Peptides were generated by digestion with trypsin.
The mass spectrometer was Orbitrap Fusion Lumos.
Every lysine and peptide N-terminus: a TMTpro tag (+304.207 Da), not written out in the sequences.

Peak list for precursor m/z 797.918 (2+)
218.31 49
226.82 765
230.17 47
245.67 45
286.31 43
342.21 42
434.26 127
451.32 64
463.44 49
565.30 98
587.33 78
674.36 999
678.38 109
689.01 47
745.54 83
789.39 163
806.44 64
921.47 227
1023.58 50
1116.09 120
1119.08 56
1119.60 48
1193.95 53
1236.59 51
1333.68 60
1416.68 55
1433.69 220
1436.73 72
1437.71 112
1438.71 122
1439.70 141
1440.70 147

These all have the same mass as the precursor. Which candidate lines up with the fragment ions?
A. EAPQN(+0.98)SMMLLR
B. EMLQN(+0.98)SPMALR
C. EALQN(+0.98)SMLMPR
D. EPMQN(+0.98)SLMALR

B = EMLQN(+0.98)SPMALR. b and y ions matched in the spectrum: 1 for A, 9 for B, 1 for C and 2 for D.

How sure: high, 99%
Fragment annotation: 587.33 is y5, 674.36 is y6 +S, 789.39 is y7 +N(+0.98), 434.26 is b1 +E, 565.30 is b2 +M, 678.38 is b3 +L, 806.44 is b4 +Q, 921.47 is b5 +N(+0.98), 1236.59 is b8 +SPM, 342.21 is y3-NH3